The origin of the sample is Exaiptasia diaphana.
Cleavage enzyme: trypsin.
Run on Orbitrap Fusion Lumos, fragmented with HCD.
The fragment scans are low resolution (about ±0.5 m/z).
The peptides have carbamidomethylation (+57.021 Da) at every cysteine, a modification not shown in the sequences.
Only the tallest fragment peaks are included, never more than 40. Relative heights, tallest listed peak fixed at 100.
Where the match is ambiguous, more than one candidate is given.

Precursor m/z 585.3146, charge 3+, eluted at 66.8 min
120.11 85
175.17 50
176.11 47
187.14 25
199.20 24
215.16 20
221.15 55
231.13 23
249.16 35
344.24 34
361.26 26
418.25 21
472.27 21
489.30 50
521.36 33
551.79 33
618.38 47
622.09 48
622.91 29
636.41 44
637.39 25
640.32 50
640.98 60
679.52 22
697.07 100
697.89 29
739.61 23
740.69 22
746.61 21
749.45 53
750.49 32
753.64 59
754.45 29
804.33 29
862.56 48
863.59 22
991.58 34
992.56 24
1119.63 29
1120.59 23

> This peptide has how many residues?
Residues: 14.

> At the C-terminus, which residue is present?
Arginine [R].

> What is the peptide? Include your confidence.
FTILCQELLDAFKR 99%

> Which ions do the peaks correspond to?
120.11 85 immonium F
175.17 50 y1
176.11 47 ?
187.14 25 ?
199.20 24 ?
215.16 20 ?
221.15 55 a2
231.13 23 b2-H2O
249.16 35 b2
344.24 34 b3-H2O
361.26 26 ?
418.25 21 ?
472.27 21 ?
489.30 50 ?
521.36 33 y4
551.79 33 ?
618.38 47 ?
622.09 48 ?
622.91 29 ?
636.41 44 y5
637.39 25 ?
640.32 50 y10²⁺
640.98 60 ?
679.52 22 ?
697.07 100 y11²⁺
697.89 29 ?
739.61 23 ?
740.69 22 ?
746.61 21 ?
749.45 53 y6
750.49 32 y6 isotope
753.64 59 y12²⁺
754.45 29 ?
804.33 29 y13²⁺
862.56 48 y7
863.59 22 y7 isotope
991.58 34 y8
992.56 24 y8 isotope
1119.63 29 y9
1120.59 23 y9 isotope

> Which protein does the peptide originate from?
GH18 domain-containing protein (A0A913XU02), residues 156 to 169.

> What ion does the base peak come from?
The ion observed at m/z 697.07 is y11²⁺. It represents the last 11 residues (LCQELLDAFKR), charge 2+.